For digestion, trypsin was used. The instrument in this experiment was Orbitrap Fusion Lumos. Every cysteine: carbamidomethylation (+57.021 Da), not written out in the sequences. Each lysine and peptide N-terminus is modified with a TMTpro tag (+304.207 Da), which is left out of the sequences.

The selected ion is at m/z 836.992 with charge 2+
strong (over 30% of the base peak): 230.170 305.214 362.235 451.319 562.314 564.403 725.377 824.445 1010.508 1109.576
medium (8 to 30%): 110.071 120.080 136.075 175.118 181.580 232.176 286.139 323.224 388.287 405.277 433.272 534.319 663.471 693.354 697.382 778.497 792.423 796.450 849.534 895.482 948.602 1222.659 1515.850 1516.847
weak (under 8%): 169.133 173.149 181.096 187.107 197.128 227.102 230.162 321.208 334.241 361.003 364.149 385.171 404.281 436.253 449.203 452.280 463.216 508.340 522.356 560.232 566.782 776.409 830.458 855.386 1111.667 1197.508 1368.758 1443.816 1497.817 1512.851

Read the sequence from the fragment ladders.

The 2+ precursor at m/z 836.992 corresponds to a neutral mass of 1671.969 Da.

y series, reading in from the C-terminus, initial value water plus a proton (19.018):
y1 451.319: +432.301 = K(+304.21)
y2 564.403: +113.084 = L/I
y3 663.471: +99.068 = V
y4 778.497: +115.026 = D
y5 849.534: +71.037 = A
y6 948.602: +99.068 = V
y7 1111.667: +163.065 = Y
Whole peptide (MH+) minus the last y ion: 561.31 = tentatively A + W, or C(+57.02) + P, or E + Q, after taking off the terminal +304.21, order unknown

b series from the N-terminal end, starting value H+ (1.007):
b1 362.235: +361.228 = G with the terminal +304.21
b2 433.272: +71.037 = A
b3 562.314: +129.042 = E
b4 725.377: +163.063 = Y
b5 824.445: +99.068 = V
b6 895.482: +71.037 = A
b7 1010.508: +115.026 = D
b8 1109.576: +99.068 = V
b9 1222.659: +113.083 = L/I
Remainder from the last b ion to MH+ minus water: 432.31 = K(+304.21)

matched_peptide = GAEYVADVLK; calculated_mass = 1671.969 Da. The ladders do not distinguish L from I.

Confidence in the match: 0.99
Peak identities: imm. Y = 136.075 | internal VAD = 286.139 | tag ion = 305.214 | a1 = 334.241 | b1 = 362.235 | internal AEY = 364.149 | a2 = 405.277 | b2 = 433.272 | internal YVAD = 449.203 | y1 = 451.319 | internal AEYV = 463.216 | a3 = 534.319 | b3 = 562.314 | y2 = 564.403 | y3 = 663.471 | a4 = 697.382 | b4 = 725.377 | y4 = 778.497 | a5 = 796.450 | b5 = 824.445 | y5 = 849.534 | b6 = 895.482 | y6 = 948.602 | b7 = 1010.508 | b8 = 1109.576 | y7 = 1111.667 | b9 = 1222.659